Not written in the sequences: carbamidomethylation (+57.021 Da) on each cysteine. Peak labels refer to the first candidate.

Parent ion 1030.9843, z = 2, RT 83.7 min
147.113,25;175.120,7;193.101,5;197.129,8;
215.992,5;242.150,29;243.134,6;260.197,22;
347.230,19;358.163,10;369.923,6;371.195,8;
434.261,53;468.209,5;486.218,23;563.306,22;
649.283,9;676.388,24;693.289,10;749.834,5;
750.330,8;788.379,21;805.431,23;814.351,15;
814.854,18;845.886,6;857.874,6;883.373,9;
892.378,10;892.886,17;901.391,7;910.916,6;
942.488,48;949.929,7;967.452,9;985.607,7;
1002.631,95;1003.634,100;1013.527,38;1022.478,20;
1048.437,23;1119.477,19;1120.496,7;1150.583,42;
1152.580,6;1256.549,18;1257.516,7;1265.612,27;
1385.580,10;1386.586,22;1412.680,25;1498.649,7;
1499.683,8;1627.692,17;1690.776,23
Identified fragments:
147.113,y(1)
242.150,b(3)
243.134,int LE
260.197,y(2)
347.230,y(3)
358.163,int LED
371.195,b(4)
434.261,y(4)
468.209,b(5)-H2O
486.218,b(5)
563.306,y(5)
649.283,b(6)
676.388,y(6)
693.289,b(12) 2+
749.834,b(13) 2+
750.330,b(13) 2+ iso1
788.379,y(13) 2+
805.431,y(7)
814.351,b(14) 2+
814.854,b(14) 2+ iso1
845.886,y(14) 2+
857.874,b(15) 2+
892.378,b(16)-H2O 2+
892.886,b(16)-H2O 2+ iso1
901.391,b(16) 2+
942.488,y(8)
1013.527,y(9)
1022.478,precursor-NH3 2+
1048.437,b(9)
1119.477,b(10)
1150.583,y(10)
1256.549,b(11)
1265.612,y(11)
1385.580,b(12)
1412.680,y(12)
1498.649,b(13)
1627.692,b(14)
1690.776,y(14)
Interpretation: GALEDYFDHAHELESSLK
Confidence: very high, 99%
Bonds covered: 15 of 17; Source protein: UTP--glucose-1-phosphate uridylyltransferase (Pden_2297, A1B4E4); Species: Paracoccus denitrificans; Precursor neutral mass: 2059.954 Da; Order taken from the database: G1-L3

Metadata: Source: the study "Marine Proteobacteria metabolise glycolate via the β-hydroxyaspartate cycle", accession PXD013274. Source organism: Paracoccus denitrificans PD1222. Sample conditions: strain: PD1222; material: cells; time: mid-exponential phase; extract: SDS lysate, tryptic peptides (SP3). Digest: trypsin. Note that the instrument was Q Exactive.